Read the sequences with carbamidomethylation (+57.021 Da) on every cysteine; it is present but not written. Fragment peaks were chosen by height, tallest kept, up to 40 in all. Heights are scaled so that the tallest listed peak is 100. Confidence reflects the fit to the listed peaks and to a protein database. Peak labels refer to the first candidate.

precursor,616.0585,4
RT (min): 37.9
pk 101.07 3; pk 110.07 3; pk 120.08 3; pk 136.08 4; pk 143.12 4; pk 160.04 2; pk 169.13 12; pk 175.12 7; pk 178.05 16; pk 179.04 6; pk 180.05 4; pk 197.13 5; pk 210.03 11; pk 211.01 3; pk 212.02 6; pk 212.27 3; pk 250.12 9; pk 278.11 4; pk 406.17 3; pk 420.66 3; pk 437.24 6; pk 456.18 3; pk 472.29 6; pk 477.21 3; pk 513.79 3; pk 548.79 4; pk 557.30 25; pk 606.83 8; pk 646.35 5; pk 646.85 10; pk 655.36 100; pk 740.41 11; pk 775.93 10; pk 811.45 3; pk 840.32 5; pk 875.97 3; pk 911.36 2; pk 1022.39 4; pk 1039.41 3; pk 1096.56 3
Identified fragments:
175.12: y1+
472.29: y4+
513.79: y9++
557.30: y10++
606.83: y11++
655.36: y12++
437.24: y12+++
740.41: y14++
775.93: y15++
811.45: y16++
875.97: y17++
278.11: b2+
406.17: b3+
477.21: b4+
840.32: b7+
911.36: b8+
1039.41: b10+
1096.56: y10-NH3+
548.79: y10-NH3++
646.35: y12-H2O++
646.85: y12-NH3++
1022.39: b10-NH3+
250.12: a2+
169.13: internal-PV-CO
197.13: internal-PV
101.07: Q immonium
110.07: H immonium
120.08: F immonium
136.08: Y immonium
Sequence: NYQASM(+15.99)EAAGIPVSFGGHRPLSR - 99%
Modifications: oxidation on M6; Calculated monoisotopic mass: 2460.1968 Da; Error: +3.3 ppm; Explained intensity: 81%; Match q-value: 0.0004; Source protein: Histone deacetylase 4 (HDAC4, P56524); Taxon: Homo sapiens; Neutral mass: 2460.205 Da

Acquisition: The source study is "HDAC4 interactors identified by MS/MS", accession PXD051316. Source organism: Homo sapiens. Sample conditions: strain: SK-LMS-1; material: cell lysate; genotype: HDAC4-GFP expression; treatment: HDAC4-GFP pull-down (GFP-Trap beads); extract: immunoprecipitate, in-gel trypsin digest; method: nano LC-MS/MS, Top20 data-dependent acquisition. Peptides were generated by digestion with trypsin. Fragmented by HCD.